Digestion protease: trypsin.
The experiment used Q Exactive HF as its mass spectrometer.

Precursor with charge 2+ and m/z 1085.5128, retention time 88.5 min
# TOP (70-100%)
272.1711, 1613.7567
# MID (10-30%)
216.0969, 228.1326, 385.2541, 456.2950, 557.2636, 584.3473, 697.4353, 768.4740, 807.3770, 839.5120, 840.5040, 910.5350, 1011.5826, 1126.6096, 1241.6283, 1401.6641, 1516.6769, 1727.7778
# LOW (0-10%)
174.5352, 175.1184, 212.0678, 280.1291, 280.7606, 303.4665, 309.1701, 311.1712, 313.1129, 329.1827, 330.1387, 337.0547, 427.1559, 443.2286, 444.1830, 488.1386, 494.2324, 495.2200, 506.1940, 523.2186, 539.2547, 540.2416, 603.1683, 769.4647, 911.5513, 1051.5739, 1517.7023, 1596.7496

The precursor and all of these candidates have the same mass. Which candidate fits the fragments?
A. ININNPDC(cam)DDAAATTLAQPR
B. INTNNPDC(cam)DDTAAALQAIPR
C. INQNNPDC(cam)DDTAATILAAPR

Answer: B
b and y ions matched to peaks: 4 for A, 21 for B and 3 for C.

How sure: 0.99
Fragment ions: 175.1184 -> y1, 272.1711 -> y2, 385.2541 -> y3, 456.2950 -> y4, 584.3473 -> y5, 697.4353 -> y6, 768.4740 -> y7, 839.5120 -> y8, 910.5350 -> y9, 1011.5826 -> y10, 1126.6096 -> y11, 1241.6283 -> y12, 1401.6641 -> y13, 1516.6769 -> y14, 1613.7567 -> y15, 807.3770 -> y15^2, 1727.7778 -> y16, 228.1326 -> b2, 329.1827 -> b3, 443.2286 -> b4, 557.2636 -> b5, 1596.7496 -> y15-NH3, 311.1712 -> b3-H2O, 539.2547 -> b5-H2O, 540.2416 -> b5-NH3, 216.0969 -> int. NT, 330.1387 -> int. NTN, 444.1830 -> int. NTNN, 488.1386 -> int. PDC(cam)D, 603.1683 -> int. PDC(cam)DD